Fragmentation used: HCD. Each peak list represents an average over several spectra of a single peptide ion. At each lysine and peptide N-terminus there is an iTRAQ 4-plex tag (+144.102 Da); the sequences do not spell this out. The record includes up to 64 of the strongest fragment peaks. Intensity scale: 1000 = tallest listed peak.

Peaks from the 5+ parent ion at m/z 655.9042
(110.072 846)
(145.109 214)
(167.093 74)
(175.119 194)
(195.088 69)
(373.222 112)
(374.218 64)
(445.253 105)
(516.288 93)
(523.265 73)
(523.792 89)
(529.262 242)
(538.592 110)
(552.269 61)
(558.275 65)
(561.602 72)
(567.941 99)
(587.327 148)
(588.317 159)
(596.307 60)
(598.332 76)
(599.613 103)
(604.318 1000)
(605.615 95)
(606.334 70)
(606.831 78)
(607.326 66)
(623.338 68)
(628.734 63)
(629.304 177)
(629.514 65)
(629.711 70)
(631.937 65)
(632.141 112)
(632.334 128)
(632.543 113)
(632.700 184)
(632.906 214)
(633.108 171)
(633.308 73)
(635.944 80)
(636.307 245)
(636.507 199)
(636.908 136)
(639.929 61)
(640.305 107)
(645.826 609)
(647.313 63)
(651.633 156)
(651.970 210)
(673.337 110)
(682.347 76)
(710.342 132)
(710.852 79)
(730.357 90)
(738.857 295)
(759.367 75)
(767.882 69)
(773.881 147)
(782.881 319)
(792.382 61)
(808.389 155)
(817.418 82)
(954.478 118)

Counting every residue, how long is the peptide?
It has 27 residues.

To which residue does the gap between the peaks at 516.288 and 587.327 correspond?
The peaks are 71.039 apart, matching alanine (A) with residue mass 71.037.

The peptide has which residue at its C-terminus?
Arginine (R).

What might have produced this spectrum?
1. IDASKNEEDEGHSNSS[Phospho]PRHTEAAAAQR	90%

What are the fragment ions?
175.119 y1, 374.218 y3, 445.253 y4, 516.288 y5, 587.327 y6, 817.418 y8, 954.478 y9, 604.318 y11++, 373.222 b2, 523.792 b7++, 588.317 b8++, 645.826 b9++, 710.342 b10++, 738.857 b11++, 538.592 b12+++, 605.615 b14+++, 682.347 y13-H3PO4++, 782.881 y15-H3PO4++, 636.307 precursor-H3PO4^5, 167.093 internal GH-CO, 195.088 internal GH, 110.072 imm. H, 145.109 tag ion, 636.507 precursor-H3PO4^5 13C, 710.852 b10++ 13C

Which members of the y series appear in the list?
y1, y3, y4, y5, y6, y8, y9 and y11.

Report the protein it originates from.
Heterogeneous nuclear ribonucleoprotein D0 (Hnrnpd, Q60668), residues 68 to 94.

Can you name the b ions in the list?
b2, b7, b8, b9, b10, b11, b12 and b14.